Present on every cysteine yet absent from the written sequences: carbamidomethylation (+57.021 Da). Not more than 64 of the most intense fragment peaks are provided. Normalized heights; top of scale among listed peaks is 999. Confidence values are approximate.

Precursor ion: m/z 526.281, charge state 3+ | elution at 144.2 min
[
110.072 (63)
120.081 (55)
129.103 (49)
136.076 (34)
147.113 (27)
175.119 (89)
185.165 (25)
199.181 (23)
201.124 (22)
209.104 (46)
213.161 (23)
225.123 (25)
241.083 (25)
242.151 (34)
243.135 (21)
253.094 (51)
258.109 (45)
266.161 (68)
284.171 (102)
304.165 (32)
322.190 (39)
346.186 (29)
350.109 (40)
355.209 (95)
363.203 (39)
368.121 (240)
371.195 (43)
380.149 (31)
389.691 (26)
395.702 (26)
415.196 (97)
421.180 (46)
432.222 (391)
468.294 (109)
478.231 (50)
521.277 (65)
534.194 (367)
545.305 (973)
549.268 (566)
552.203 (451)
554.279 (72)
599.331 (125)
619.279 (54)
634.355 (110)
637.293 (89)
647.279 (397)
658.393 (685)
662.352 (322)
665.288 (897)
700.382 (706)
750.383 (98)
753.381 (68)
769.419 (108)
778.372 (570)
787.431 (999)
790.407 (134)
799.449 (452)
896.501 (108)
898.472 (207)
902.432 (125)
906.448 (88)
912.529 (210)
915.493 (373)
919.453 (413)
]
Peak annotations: 147.113 is y1 +K; 284.171 is y2 +H; 355.209 is y3 +A; 468.294 is y4 +I; 599.331 is y5 +M; 700.382 is y6 +T; 799.449 is y7 +V; 912.529 is y8 +L; 253.094 is b2 +HD; 368.121 is b3 +D; 552.203 is b5 +PS; 665.288 is b6 +I; 778.372 is b7 +L; 389.691 is b7++; 129.103 is y1-H2O; 266.161 is y2-H2O; 350.109 is b3-H2O; 534.194 is b5-H2O; 647.279 is b6-H2O; 637.293 is a6; 750.383 is a7; 185.165 is internal LV-CO; 201.124 is internal SI; 209.104 is internal AH; 213.161 is internal LV; 110.072 is immonium H
ID: HDDPSILVTMIAHK, confident
Modifications: none
Explained intensity: 45%
Bond coverage: 11 of 13
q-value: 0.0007
Source protein: Maf family protein (BN1205_090850, B9PNA8)
Position in protein: 50-63
Organism: Toxoplasma gondii
Precursor neutral mass: 1575.821 Da
Stretches of unproven order: H1-D2, P4-S5
Probable co-eluting peptide: KYADALQEIIQER/3 at m/z 526.28, with 175.119 is y1; 363.203 is b3; 432.222 is y3; 478.231 is b4; 545.305 is y4; 549.268 is b5; 658.393 is y5; 662.352 is b6; 787.431 is y6; 790.407 is b7; 915.493 is y7; 919.453 is b8

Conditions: The study covers Homo sapiens and Toxoplasma gondii RH. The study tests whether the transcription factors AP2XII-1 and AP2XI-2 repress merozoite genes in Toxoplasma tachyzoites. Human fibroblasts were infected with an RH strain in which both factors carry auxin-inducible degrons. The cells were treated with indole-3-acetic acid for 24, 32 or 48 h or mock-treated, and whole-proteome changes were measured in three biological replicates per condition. Sample details: strain: RH AP2XII-1 mAID / AP2XI-2 mAID; material: infected human foreskin fibroblast cells; genotype: AP2XII-1 and AP2XI-2 conditional double knockdown (auxin-inducible degron); treatment: indole-3-acetic acid (AP2 depletion); time: 48 h; medium: DMEM with 10% fetal bovine serum. Protease for the digest: trypsin. Measurements were performed with Q Exactive HF as the instrument.